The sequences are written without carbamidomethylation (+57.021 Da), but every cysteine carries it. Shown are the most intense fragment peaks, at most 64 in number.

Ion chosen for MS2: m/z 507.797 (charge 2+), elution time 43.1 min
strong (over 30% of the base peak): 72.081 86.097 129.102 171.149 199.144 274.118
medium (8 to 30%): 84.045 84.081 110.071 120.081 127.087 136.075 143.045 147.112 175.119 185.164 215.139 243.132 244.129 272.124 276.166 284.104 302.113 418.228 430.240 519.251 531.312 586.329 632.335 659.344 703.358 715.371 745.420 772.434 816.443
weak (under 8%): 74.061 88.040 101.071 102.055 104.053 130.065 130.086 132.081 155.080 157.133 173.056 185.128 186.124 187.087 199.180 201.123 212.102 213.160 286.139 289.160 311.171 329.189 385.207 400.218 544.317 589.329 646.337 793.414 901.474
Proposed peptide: VVIGDLPSSK (confidence 99%)
Mods: none
Molecular formula: C45H79N11O15
Calculated mass: 1013.5757 Da
Backbone bonds with an ion: 6 of 9
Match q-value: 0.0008
Species: Nasonia vitripennis
Neutral mass: 1013.579 Da
Order not fixed by the main ion series: P7-S9
Peak identities: 72.081: V immonium, 84.081: K-NH3 immonium, 86.097: L/I immonium, 88.040: D immonium, 129.102: y1-H2O, 130.086: y1-NH3, 147.112: y1, 171.149: a2, 199.144: b2, 272.124: internal-PSS, 286.139: internal-IGD, 385.207: internal-VIGD, 400.218: y4-H2O, 418.228: y4, 531.312: y5, 646.337: y6, 703.358: y7, 816.443: y8
Probably co-isolated: DWEGVTPGR (2+), giving 175.119: y1, 302.113: b2, 329.189: y3, 430.240: y4, 586.329: y6, 715.371: y7

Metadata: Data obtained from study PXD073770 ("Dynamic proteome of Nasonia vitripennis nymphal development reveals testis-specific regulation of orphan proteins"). This sample is of Nasonia vitripennis origin. Digestion of the proteins employed trypsin. The mass spectrometer was Q Exactive HF.